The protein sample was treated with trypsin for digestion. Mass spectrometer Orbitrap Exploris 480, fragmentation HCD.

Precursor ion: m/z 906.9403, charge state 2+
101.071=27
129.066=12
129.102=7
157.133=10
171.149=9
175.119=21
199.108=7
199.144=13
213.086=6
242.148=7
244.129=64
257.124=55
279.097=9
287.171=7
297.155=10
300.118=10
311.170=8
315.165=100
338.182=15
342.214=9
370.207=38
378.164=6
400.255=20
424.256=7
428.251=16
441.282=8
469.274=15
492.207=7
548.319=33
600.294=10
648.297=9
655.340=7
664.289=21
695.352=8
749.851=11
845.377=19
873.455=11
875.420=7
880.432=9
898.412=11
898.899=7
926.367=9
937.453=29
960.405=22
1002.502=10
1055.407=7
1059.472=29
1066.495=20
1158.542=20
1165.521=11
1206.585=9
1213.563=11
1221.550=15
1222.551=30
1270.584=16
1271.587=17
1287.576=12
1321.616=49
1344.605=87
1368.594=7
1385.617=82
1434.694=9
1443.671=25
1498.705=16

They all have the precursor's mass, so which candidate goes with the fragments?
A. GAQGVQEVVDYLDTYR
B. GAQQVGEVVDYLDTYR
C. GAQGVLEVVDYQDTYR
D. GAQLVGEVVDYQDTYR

Choice D, GAQLVGEVVDYQDTYR. The counts of b and y ions that match are 4 for A, 4 for B, 10 for C and 14 for D.

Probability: 99%
Fragment ions: 1344.605 y11, 257.124 b3, 370.207 b4, 1059.472 y8, 101.071 a2, 1443.671 y12, 960.405 y7, 664.289 y11-17^2, 175.119 y1, 1158.542 y9, 845.377 y6, 338.182 y2, 469.274 b5, 1287.576 y10, 129.066 b2, 342.214 a4, 441.282 a5, 655.340 b7, 378.164 int VDY